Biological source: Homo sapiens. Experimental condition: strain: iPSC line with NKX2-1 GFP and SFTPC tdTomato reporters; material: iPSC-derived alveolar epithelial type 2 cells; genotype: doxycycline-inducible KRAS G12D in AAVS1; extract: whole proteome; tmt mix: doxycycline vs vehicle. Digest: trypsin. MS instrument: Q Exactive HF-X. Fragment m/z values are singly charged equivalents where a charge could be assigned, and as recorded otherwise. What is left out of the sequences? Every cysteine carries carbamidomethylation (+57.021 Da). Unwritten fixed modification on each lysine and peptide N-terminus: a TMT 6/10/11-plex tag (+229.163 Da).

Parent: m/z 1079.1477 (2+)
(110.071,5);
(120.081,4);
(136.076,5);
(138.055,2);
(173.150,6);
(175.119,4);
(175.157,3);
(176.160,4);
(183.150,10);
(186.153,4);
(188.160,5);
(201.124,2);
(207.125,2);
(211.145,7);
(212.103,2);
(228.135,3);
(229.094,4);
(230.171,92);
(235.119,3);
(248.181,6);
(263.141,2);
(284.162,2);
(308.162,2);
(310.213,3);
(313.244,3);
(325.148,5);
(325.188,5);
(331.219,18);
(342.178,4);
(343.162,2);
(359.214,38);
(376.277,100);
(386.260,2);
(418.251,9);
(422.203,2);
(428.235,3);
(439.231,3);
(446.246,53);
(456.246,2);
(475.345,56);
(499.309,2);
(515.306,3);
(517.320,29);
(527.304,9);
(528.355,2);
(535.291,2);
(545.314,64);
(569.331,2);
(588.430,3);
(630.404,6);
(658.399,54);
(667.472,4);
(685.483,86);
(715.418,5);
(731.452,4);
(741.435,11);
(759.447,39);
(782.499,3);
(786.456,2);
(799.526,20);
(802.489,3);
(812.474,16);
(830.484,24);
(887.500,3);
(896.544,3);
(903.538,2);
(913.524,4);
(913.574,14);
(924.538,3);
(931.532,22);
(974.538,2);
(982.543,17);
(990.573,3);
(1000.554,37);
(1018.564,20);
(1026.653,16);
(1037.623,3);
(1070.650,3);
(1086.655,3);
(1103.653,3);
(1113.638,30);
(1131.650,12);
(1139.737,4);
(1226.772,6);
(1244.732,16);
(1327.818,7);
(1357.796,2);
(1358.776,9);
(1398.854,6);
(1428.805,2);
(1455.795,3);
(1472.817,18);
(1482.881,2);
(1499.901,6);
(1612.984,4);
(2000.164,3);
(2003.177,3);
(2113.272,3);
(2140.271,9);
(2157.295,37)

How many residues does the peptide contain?
16 residues.

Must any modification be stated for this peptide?
None to report.

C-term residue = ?
K, that is, lysine.

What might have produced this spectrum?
{"ESVLTATSILNNPIVK": "99%"}

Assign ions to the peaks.
183.150: internal-PI-CO | 201.124: internal-SI | 211.145: internal-PI | 212.103: internal-NP | 228.135: internal-LN | 229.094: internal-NN | 230.171: cleaved tag | 310.213: internal-PIV | 325.188: internal-NPI | 331.219: a1 | 342.178: internal-LNN | 359.214: b1 | 376.277: y1 | 418.251: a2 | 428.235: b2-H2O | 439.231: internal-LNNP | 446.246: b2 | 475.345: y2 | 517.320: a3 | 527.304: b3-H2O | 545.314: b3 | 588.430: y3 | 630.404: a4 | 658.399: b4 | 667.472: y4-H2O | 685.483: y4 | 731.452: a5 | 741.435: b5-H2O | 759.447: b5 | 782.499: y5-NH3 | 799.526: y5 | 802.489: a6 | 812.474: b6-H2O | 830.484: b6 | 896.544: y6-NH3 | 903.538: a7 | 913.524: b7-H2O | 913.574: y6 | 931.532: b7 | 990.573: a8 | 1000.554: b8-H2O | 1018.564: b8 | 1026.653: y7 | 1103.653: a9 | 1113.638: b9-H2O | 1131.650: b9 | 1139.737: y8 | 1226.772: y9 | 1244.732: b10 | 1327.818: y10 | 1358.776: b11 | 1398.854: y11 | 1455.795: b12-NH3 | 1472.817: b12 | 1482.881: y12-NH3 | 1499.901: y12 | 1612.984: y13 | 2157.295: parent

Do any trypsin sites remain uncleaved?
Count: 0.

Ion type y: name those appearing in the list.
y1, y2, y3, y4, y5, y6, y7, y8, y9, y10, y11, y12 and y13.

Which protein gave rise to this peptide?
DBIRD complex subunit ZNF326 (ZNF326, Q5BKZ1), residues 444 to 459.